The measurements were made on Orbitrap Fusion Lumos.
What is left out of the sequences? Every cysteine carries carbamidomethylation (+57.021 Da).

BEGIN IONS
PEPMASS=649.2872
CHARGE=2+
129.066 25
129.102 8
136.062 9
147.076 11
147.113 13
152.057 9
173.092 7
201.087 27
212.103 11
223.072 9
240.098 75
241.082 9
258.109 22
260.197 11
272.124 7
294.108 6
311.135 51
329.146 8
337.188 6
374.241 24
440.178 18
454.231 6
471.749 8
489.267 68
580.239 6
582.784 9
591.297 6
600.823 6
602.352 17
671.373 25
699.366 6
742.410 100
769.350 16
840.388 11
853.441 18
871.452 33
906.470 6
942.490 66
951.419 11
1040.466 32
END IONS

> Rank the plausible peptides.
EQAEAS(ph)IDNLK
Assignment confidence: confident

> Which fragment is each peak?
129.102 [y1-H2O]; 147.113 [y1]; 173.092 [int. AE-CO]; 201.087 [int. AE]; 240.098 [b2-H2O]; 241.082 [b2-NH3]; 258.109 [b2]; 260.197 [y2]; 272.124 [int. AEA]; 311.135 [b3-H2O]; 329.146 [b3]; 374.241 [y3]; 440.178 [b4-H2O]; 471.749 [y9-H3PO4(2+)]; 489.267 [y4]; 602.352 [y5]; 671.373 [y6-H3PO4]; 742.410 [y7-H3PO4]; 769.350 [y6]; 840.388 [y7]; 871.452 [y8-H3PO4]; 942.490 [y9-H3PO4]; 951.419 [y8-H2O]; 1040.466 [y9]

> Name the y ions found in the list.
y1, y2, y3, y4, y5, y6, y7 and y9.